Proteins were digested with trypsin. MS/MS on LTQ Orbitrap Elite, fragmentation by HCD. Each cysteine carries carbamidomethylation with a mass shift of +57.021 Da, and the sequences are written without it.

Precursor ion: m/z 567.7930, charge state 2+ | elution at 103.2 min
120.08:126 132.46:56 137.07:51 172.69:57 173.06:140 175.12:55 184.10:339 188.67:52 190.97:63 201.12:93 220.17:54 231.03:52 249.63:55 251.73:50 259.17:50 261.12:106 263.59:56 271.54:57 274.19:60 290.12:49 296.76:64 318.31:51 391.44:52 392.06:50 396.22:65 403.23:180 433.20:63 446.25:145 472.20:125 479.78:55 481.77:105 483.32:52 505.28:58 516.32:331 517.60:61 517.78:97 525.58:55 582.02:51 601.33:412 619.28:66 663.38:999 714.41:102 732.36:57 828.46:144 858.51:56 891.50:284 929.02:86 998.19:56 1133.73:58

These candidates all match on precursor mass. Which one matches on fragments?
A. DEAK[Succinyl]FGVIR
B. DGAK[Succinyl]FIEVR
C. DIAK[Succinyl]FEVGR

B
Ion types: b and y; matched: 1 for A, 12 for B and 1 for C.

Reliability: 0.99
Peaks accounted for: 120.08 (immonium F) | 173.06 (b2) | 175.12 (y1) | 274.19 (y2) | 403.23 (y3) | 446.25 (y6^2) | 472.20 (b4) | 481.77 (y7^2) | 516.32 (y4) | 619.28 (b5) | 663.38 (y5) | 732.36 (b6) | 891.50 (y6)